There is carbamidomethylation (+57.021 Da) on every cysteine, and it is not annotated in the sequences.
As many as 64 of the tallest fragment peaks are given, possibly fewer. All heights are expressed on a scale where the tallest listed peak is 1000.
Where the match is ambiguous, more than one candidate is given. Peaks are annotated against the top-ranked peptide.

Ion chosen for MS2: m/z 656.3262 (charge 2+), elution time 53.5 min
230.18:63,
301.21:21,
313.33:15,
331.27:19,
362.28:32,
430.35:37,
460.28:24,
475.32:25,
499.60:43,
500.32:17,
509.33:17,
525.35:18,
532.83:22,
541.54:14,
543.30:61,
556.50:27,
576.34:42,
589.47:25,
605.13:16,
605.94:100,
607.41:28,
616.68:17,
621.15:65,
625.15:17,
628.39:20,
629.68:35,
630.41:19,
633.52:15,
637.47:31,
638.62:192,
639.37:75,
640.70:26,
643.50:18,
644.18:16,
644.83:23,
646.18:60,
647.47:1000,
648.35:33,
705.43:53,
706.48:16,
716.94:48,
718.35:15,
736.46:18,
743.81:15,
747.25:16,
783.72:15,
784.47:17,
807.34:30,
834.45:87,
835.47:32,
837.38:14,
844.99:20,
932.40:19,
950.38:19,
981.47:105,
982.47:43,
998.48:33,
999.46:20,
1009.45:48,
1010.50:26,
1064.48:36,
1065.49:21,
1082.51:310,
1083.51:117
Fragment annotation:
362.28	y3
475.32	y4
576.34	y5
705.43	y6
834.45	y7
981.47	y8
1082.51	y9
605.94	y10^2
607.41	b5
837.38	b7
1064.48	b9
460.28	b4-H2O
647.47	parent-H2O^2
706.48	y6 iso1
835.47	y7 iso1
982.47	y8 iso1
1083.51	y9 iso1
Putative peptide: TQTFEETINTK, confident, 99%
PTMs: none
Calculated monoisotopic mass: 1310.6354 Da
Mass error: +1.9 ppm
Cleavages seen: 9 of 10
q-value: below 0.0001
Observed mass: 1310.638 Da

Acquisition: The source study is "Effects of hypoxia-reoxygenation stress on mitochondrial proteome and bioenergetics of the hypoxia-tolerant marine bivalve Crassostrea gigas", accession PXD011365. The biological material was derived from Magallana gigas. Recorded for this sample: material: gill mitochondria; extract: phosphoprotein-enriched mitochondrial proteins. Proteolysis was carried out with trypsin. Frag. method: CID. The fragment scans are low resolution (about ±0.5 m/z).